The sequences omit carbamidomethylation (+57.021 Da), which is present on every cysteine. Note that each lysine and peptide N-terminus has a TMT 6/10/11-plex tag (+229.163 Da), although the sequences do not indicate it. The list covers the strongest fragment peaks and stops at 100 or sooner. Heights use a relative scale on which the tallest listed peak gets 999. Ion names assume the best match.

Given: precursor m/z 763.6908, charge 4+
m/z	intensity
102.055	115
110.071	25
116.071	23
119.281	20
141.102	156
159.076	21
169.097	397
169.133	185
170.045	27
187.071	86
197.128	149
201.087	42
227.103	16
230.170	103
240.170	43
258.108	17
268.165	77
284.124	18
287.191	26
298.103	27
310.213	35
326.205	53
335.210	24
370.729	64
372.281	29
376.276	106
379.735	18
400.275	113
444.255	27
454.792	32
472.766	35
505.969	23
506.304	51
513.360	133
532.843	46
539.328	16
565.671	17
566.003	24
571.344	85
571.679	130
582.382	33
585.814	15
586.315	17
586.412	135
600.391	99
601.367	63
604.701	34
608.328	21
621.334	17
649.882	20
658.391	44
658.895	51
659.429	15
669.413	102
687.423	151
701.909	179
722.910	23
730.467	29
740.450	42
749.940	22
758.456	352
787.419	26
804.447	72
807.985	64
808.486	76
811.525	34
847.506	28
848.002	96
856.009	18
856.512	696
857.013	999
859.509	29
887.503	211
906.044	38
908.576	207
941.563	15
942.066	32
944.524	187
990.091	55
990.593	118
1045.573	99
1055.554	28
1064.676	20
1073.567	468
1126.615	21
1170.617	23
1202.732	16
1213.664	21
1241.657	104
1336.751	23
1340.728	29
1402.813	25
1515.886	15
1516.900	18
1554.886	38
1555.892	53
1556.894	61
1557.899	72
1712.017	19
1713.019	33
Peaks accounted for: y1 +K 376.276; y3 +PL 586.412; y5 +PQ 811.525; y6 +P 908.576; y6²⁺ 454.792; y7 +R 1064.676; y7²⁺ 532.843; y8²⁺ +H 601.367; y9²⁺ +N 658.391; y10 +S 1402.813; y10²⁺ 701.909; y11 +L 1515.886; y11³⁺ 505.969; y12²⁺ +V 807.985; y13 +P 1712.017; y13²⁺ 856.512; y13³⁺ 571.344; y14²⁺ +V 906.044; y15²⁺ +A 941.563; y16²⁺ +P 990.091; b1 +G 287.191; b2 +L 400.275; b3 +L 513.360; b4 +S 600.391; b5 +S 687.423; b6 +A 758.456; b7 +E 887.503; b8 +G 944.524; b9 +E 1073.567; b10 +P 1170.617; b11 +A 1241.657; b12 +V 1340.728; y9-NH3²⁺ 649.882; y11-NH3²⁺ 749.940; y13-H2O²⁺ 847.506; y13-NH3²⁺ 848.002; b4-H2O 582.382; b5-H2O 669.413; b6-H2O 740.450; b9-H2O 1055.554; a2 372.281; a5 659.429; a6 730.467; a7 859.509; a9 1045.573; a11 1213.664; internal-PA-CO 141.102; internal-SA 159.076; internal-PA 169.097; internal-VP-CO 169.133; internal-EG 187.071; internal-VP 197.128; internal-AE 201.087; internal-EP 227.103; internal-AEG 258.108; internal-PAV 268.165; internal-GEP 284.124; internal-PVL 310.213; immonium E 102.055; immonium H 110.071; cleaved tag 230.170; y13³⁺ 13C 571.679; y9²⁺ 13C 658.895; y12²⁺ 13C 808.486; y13²⁺ 13C 857.013; y15²⁺ 13C 942.066; y16²⁺ 13C 990.593; y11 13C 1516.900; y13 13C 1713.019
Rank 1: GLLSSAEGEPAVPVLSNHRPPQPLK 99%
PTMs: only the fixed ones | Calculated monoisotopic mass: 3050.7282 Da | Error: +1.9 ppm | Matched intensity: 88% | Backbone bonds with an ion: 22 of 24 | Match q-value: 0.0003 | Protein match: Carbonic anhydrase 1 (Ca1, B0BNN3) | Taxon: Rattus norvegicus | Neutral mass: 3050.734 Da | Residues the ladder does not order: P21-Q22, P23-L24

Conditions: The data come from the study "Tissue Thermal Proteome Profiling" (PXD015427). The sample material stems from Rattus norvegicus. Digestion enzyme: trypsin. MS/MS on Q Exactive, fragmentation by HCD.